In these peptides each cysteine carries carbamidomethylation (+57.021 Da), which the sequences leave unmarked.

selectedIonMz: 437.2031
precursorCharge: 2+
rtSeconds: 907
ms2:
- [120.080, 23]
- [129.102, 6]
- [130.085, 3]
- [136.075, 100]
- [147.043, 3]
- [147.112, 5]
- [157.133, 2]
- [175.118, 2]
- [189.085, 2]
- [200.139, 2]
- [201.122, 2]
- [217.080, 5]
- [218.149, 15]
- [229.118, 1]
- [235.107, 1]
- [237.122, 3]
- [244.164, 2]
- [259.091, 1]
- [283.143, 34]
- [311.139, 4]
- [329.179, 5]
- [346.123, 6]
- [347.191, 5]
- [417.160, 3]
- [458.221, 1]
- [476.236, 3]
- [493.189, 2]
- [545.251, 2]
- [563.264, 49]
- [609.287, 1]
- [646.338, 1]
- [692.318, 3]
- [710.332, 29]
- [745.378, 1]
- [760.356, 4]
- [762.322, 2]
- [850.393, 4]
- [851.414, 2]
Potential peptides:
1) YFSEEAK, high, 99%
Elemental formula: C40H56N8O14; Calculated mass: 872.3916 Da; Error: +0.1 ppm; Explained intensity: 92%; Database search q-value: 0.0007; Measured neutral mass: 872.392 Da; Stretches of unproven order: none
Peak labels:
- 120.080: imm(F)
- 129.102: y1-H2O
- 130.085: y1-NH3
- 136.075: imm(Y)
- 147.112: y1
- 189.085: SE-CO internal
- 200.139: y2-H2O
- 201.122: y2-NH3
- 217.080: SE internal
- 218.149: y2
- 235.107: FS internal
- 259.091: EE internal
- 283.143: a2
- 311.139: b2
- 329.179: y3-H2O
- 346.123: SEE internal
- 347.191: y3
- 417.160: SEEA internal
- 458.221: y4-H2O
- 476.236: y4
- 493.189: FSEE internal
- 545.251: y5-H2O
- 563.264: y5
- 692.318: y6-H2O
- 710.332: y6

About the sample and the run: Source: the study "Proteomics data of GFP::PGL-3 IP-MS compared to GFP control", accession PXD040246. The sample was taken from Caenorhabditis elegans. The sample: material: embryos; treatment: heat stress (26 °C); extract: GFP-Trap immunoprecipitation. Digestion was done with trypsin. The mass spectrometer used was Orbitrap Exploris 480, with HCD as the fragmentation method.